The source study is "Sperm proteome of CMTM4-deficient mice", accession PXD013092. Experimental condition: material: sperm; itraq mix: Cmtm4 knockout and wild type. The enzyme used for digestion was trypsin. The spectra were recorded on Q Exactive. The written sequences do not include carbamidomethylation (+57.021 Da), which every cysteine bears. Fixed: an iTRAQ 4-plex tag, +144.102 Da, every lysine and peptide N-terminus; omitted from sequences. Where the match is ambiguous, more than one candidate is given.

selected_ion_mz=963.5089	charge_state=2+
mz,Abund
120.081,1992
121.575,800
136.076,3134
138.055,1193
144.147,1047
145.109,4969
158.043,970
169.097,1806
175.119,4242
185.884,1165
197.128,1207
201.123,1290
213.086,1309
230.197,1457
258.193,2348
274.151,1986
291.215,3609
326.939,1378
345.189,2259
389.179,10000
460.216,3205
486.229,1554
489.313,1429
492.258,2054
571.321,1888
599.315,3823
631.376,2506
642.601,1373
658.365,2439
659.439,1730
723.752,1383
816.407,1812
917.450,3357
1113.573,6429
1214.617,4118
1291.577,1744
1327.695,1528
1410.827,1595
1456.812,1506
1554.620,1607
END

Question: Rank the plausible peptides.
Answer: EDPLLTPVPASENPFR
Reliability: 99%

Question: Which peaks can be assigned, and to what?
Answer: Imm-F = 120.081; intact tag = 145.109; PA internal = 169.097; y1 = 175.119; PV internal = 197.128; DP internal = 213.086; b1 = 274.151; b2 = 389.179; b3 = 486.229; a4 = 571.321; b4 = 599.315; y8 = 917.450; y10 = 1113.573; y11 = 1214.617; y12 = 1327.695

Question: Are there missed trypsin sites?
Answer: None present.